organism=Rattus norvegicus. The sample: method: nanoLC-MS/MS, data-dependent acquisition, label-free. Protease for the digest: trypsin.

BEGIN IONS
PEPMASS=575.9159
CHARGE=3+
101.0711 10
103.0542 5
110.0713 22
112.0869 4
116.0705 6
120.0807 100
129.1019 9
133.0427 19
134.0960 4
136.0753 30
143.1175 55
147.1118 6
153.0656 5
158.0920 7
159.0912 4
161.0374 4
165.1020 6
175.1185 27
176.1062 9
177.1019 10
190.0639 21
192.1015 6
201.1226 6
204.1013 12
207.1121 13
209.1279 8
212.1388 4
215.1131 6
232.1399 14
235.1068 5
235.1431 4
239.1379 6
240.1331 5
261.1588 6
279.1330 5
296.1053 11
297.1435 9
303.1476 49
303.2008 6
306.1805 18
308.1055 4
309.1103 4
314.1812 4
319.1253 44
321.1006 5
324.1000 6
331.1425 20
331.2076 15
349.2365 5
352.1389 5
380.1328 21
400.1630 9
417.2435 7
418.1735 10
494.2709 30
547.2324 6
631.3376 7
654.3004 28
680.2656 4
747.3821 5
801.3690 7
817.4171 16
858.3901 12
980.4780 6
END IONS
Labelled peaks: imm(R-NH3) = 112.0869, imm(F) = 120.0807, imm(C(cam)) = 133.0427, imm(Y) = 136.0753, y1-NH3 = 158.0920, y1 = 175.1185, a1 = 190.0639, int. IS = 201.1226, int. SF-CO = 207.1121, y2-NH3 = 215.1131, y2 = 232.1399, int. SF = 235.1068, int. C[Carbamidomethyl]Y-CO = 296.1053, a2 = 303.1476, int. FC[Carbamidomethyl] = 308.1055, y3-NH3 = 314.1812, int. C[Carbamidomethyl]Y = 324.1000, b2 = 331.1425, y3 = 331.2076, b3-H2O = 400.1630, b3 = 418.1735, y4 = 494.2709, b4-H2O = 547.2324, y5 = 654.3004, b5 = 680.2656, y6 = 801.3690, y7 = 858.3901
ID: [Carbamidomethyl]-C[Carbamidomethyl]ISFDSTGFC[Carbamidomethyl]YVGR, 70%
Measured neutral mass: 1724.726 Da